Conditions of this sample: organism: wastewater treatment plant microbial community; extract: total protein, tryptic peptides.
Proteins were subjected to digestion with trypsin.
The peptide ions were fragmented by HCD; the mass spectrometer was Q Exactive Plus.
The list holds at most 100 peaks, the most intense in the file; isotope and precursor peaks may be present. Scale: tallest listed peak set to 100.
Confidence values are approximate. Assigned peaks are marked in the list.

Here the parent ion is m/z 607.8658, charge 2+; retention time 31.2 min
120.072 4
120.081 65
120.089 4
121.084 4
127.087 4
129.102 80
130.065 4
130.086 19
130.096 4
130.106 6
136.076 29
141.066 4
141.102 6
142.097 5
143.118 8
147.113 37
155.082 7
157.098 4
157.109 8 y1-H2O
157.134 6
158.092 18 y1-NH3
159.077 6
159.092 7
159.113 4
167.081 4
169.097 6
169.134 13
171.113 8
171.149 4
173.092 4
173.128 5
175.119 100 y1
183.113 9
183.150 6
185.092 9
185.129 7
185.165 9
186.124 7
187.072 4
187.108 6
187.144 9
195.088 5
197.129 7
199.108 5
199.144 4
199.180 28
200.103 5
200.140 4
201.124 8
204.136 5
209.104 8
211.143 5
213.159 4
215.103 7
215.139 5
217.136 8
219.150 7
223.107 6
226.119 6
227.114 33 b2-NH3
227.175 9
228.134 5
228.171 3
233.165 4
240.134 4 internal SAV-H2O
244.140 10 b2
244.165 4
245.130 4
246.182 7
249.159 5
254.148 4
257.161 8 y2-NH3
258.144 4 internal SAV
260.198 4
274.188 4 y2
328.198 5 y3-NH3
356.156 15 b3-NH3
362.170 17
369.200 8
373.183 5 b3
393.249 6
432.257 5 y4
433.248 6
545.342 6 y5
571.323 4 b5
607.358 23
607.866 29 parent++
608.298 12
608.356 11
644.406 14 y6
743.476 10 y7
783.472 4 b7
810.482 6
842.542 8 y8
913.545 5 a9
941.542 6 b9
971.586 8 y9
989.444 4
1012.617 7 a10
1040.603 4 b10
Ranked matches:
#1 SREVVVLSAVR, 99%
Modifications: none
Molecular formula: C52H95N17O16
Calculated mass: 1213.7143 Da
Cleavages seen: 8 of 10
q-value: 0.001